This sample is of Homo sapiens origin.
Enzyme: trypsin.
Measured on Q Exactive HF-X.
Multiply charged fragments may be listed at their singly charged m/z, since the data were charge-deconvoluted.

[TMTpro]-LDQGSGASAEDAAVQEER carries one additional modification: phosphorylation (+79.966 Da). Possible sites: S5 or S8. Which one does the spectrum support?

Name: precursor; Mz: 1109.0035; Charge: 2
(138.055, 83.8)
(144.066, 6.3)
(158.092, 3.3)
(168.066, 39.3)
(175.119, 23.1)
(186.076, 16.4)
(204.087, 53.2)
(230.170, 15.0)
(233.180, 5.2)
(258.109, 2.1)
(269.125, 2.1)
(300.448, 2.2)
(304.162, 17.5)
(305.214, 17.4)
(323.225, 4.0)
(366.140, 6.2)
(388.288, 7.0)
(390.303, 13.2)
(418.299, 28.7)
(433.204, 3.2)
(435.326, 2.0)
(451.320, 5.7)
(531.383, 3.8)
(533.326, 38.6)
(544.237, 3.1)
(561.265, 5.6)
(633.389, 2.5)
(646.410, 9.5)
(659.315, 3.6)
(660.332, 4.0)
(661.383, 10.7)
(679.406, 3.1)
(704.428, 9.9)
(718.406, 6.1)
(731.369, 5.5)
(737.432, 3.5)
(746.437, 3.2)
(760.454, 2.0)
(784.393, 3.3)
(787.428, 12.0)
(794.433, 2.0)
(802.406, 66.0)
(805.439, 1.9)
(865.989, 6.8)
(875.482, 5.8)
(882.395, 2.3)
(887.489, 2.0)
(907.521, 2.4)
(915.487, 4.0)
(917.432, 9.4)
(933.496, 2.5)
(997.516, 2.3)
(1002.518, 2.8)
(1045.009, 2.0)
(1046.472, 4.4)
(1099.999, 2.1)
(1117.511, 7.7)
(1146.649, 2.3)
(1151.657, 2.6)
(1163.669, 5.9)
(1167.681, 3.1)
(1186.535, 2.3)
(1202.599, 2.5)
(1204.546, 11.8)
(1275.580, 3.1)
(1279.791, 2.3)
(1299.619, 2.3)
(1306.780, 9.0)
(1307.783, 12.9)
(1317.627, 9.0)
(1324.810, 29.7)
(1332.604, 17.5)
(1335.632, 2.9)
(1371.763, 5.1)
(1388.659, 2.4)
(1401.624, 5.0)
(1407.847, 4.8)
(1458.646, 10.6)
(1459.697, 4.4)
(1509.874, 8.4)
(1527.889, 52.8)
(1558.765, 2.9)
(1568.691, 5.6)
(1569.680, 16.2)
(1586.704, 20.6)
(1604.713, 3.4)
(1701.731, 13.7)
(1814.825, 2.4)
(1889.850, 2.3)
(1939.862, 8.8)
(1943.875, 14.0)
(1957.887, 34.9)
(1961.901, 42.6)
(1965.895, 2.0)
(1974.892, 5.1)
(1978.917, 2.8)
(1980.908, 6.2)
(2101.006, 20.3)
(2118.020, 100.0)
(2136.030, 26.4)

The ions y11+ at 1204.546, y12+ at 1275.580 and y13+ at 1332.604 fit S5 and not S8. So it is S5: [TMTpro]-LDQGS[Phospho]GASAEDAAVQEER.

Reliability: firm
Peak labels:
* 158.092 = y1-NH3+
* 175.119 = y1+
* 258.109 = internal DAA
* 304.162 = y2+
* 305.214 = cleaved tag
* 390.303 = a1+
* 418.299 = b1+
* 433.204 = y3+
* 533.326 = b2+
* 544.237 = y4-NH3+
* 561.265 = y4+
* 633.389 = a3+
* 660.332 = y5+
* 661.383 = b3+
* 718.406 = b4+
* 731.369 = y6+
* 784.393 = y7-H2O+
* 787.428 = b5-H3PO4+
* 802.406 = y7+
* 915.487 = b7-H3PO4+
* 917.432 = y8+
* 1002.518 = b8-H3PO4+
* 1046.472 = y9+
* 1099.999 = parent-H2O++
* 1117.511 = y10+
* 1186.535 = y11-H2O+
* 1202.599 = b10-H3PO4+
* 1204.546 = y11+
* 1275.580 = y12+
* 1317.627 = b11-H3PO4+
* 1332.604 = y13+
* 1388.659 = b12-H3PO4+
* 1401.624 = y14-H3PO4+
* 1458.646 = y15-H3PO4+
* 1459.697 = b13-H3PO4+
* 1558.765 = b14-H3PO4+
* 1586.704 = y16-H3PO4+
* 1701.731 = y17-H3PO4+